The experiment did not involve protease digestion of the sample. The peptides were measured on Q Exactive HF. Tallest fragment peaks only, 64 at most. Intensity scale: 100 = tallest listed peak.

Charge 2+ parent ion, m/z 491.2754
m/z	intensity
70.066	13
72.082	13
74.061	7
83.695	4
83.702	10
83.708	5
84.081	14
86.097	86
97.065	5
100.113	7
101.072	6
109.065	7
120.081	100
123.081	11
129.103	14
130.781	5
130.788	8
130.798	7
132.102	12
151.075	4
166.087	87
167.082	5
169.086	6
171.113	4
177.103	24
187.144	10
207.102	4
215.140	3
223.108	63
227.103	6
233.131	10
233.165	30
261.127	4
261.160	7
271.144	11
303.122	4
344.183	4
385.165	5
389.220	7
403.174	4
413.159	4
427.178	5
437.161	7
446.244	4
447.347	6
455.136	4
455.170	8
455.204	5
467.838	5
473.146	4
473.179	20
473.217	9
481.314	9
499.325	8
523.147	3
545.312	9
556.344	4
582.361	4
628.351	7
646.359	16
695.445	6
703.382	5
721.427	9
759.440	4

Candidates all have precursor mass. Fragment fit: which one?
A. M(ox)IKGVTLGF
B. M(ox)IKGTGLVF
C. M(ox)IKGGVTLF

Candidate A: M(ox)IKGVTLGF. Series b and y, matched ions: 9 for A, 5 for B and 6 for C.

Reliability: 0.99
Fragment matches: 72.08 -> immonium V, 74.06 -> immonium T, 84.08 -> immonium K-NH3, 86.10 -> immonium L/I, 120.08 -> immonium F, 166.09 -> y1, 171.11 -> internal LG, 187.14 -> internal TL-CO, 215.14 -> internal TL, 223.11 -> y2, 233.13 -> a2, 261.13 -> b2, 389.22 -> b3, 446.24 -> b4, 481.31 -> b5-CH4SO, 545.31 -> b5, 582.36 -> b6-CH4SO, 628.35 -> b6-H2O, 646.36 -> b6, 695.45 -> b7-CH4SO, 721.43 -> y7, 759.44 -> b7